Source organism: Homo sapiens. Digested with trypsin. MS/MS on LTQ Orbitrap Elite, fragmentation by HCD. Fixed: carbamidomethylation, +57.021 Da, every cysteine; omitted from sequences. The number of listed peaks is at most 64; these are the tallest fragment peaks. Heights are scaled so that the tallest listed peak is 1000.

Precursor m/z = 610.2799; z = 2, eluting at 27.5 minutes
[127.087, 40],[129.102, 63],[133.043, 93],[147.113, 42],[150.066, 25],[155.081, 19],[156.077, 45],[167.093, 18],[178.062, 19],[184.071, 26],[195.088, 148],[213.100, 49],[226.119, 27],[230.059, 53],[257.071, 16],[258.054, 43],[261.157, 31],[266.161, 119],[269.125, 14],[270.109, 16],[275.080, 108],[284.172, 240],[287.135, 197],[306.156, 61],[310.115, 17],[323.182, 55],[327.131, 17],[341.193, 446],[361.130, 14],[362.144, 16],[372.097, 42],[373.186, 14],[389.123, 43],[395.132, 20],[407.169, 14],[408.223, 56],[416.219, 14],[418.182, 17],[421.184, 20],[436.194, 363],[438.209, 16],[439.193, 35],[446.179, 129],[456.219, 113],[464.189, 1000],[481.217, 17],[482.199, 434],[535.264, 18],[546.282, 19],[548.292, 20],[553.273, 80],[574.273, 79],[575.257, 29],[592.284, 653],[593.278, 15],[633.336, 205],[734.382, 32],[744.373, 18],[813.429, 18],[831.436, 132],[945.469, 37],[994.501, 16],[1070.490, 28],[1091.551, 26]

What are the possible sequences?
  CNNPTPQFGGK (confidence 99%)

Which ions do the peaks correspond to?
129.10 = y1-H2O+ | 133.04 = a1+ | 147.11 = y1+ | 257.07 = b2-H2O+ | 258.05 = b2-NH3+ | 261.16 = y3+ | 275.08 = b2+ | 361.13 = a3+ | 372.10 = b3-NH3+ | 389.12 = b3+ | 408.22 = y4+ | 416.22 = y8++ | 633.34 = y6+ | 734.38 = y7+ | 813.43 = y8-H2O+ | 831.44 = y8+ | 945.47 = y9+

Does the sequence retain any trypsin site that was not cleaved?
Count: 0.

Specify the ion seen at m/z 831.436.
Ion: y8+. m/z: 831.436. Corresponds to the last 8 residues (PTPQFGGK), charge 1+.

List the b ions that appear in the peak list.
b2 and b3.

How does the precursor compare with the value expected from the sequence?
The error is +0.1 ppm, given a calculated m/z of 610.2799.